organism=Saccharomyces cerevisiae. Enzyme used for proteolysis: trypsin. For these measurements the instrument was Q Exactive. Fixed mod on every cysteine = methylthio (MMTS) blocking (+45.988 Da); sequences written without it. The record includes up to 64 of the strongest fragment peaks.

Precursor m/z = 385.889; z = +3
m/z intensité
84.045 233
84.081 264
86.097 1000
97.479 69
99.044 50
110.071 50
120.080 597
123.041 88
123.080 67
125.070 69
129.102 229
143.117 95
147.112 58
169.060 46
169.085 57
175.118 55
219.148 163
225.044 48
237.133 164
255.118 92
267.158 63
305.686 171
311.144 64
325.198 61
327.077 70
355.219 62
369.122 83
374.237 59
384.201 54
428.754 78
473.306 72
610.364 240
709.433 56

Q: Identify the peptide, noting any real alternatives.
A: EGLFVHVLNK [99%]

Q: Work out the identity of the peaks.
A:
  147.112 y1
  374.237 y3
  473.306 y4
  610.364 y5
  305.686 y5^2
  709.433 y6
  355.219 y6^2
  428.754 y7^2
  129.102 y1-18
  169.060 b2-18
  237.133 internal VH
  384.201 internal FVH
  84.045 imm(E-18)
  84.081 imm(K-17)
  86.097 imm(L/I)
  110.071 imm(H)
  120.080 imm(F)

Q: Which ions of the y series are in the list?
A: y1, y3, y4, y5, y6 and y7.

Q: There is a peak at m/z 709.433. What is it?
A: That peak, m/z 709.433, is y6: the last 6 residues (VHVLNK), charge 1+.